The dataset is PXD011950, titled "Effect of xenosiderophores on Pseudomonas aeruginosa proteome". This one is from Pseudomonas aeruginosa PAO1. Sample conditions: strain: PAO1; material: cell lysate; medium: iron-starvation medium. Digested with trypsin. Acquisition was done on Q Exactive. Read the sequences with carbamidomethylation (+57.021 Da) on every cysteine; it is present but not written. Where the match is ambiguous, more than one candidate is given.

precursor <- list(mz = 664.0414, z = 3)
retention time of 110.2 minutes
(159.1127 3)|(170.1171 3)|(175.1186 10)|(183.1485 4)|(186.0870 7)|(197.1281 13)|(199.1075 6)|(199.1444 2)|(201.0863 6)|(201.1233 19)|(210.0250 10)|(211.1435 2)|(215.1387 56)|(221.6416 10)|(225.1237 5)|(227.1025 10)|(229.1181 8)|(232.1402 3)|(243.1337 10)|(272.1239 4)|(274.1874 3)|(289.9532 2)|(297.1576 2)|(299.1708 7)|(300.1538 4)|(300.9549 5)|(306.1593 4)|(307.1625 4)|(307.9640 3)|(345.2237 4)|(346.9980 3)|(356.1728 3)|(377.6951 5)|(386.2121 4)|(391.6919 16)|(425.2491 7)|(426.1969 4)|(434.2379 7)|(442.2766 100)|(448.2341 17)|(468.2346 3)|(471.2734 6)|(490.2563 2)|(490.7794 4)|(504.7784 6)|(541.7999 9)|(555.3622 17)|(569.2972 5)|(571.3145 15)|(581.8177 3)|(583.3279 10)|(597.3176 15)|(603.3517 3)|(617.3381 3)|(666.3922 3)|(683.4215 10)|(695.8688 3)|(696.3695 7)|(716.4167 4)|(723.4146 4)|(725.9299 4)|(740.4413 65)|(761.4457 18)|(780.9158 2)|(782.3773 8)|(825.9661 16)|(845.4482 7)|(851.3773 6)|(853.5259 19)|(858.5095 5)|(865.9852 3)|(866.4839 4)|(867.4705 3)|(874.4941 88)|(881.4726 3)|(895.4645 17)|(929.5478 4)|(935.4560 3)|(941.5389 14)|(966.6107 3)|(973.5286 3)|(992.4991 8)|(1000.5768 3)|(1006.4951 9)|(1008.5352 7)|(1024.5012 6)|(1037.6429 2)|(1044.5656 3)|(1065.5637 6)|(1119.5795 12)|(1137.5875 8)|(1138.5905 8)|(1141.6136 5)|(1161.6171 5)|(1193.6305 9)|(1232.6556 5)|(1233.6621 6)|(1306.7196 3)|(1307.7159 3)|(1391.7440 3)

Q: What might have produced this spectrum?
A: ELPEAQREALLGQIPLGR 99%

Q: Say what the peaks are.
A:
| m/z | ion |
|---|---|
| 175.1186 | y1 |
| 183.1485 | internal LP-CO |
| 186.0870 | internal GQ |
| 199.1075 | internal PE-CO |
| 201.0863 | internal EA |
| 211.1435 | internal LP |
| 215.1387 | a2 |
| 221.6416 | y4(2+) |
| 225.1237 | b2-H2O |
| 227.1025 | internal PE |
| 232.1402 | y2 |
| 243.1337 | b2 |
| 299.1708 | internal LGQ |
| 345.2237 | y3 |
| 425.2491 | y4-NH3 |
| 426.1969 | internal PEAQ |
| 442.2766 | y4 |
| 468.2346 | b8-H2O(2+) |
| 555.3622 | y5 |
| 569.2972 | b10(2+) |
| 583.3279 | y16(3+) |
| 666.3922 | y6-NH3 |
| 683.4215 | y6 |
| 723.4146 | y7-NH3 |
| 725.9299 | y13(2+) |
| 740.4413 | y7 |
| 761.4457 | y14(2+) |
| 825.9661 | y15(2+) |
| 853.5259 | y8 |
| 865.9852 | y16-NH3(2+) |
| 866.4839 | y16-NH3(2+) isotope |
| 874.4941 | y16(2+) |
| 935.4560 | b8-H2O |
| 966.6107 | y9 |
| 1006.4951 | b9-H2O |
| 1024.5012 | b9 |
| 1037.6429 | y10 |
| 1119.5795 | b10-H2O |
| 1137.5875 | b10 |
| 1138.5905 | b10 isotope |
| 1232.6556 | b11-H2O |
| 1233.6621 | b11-H2O isotope |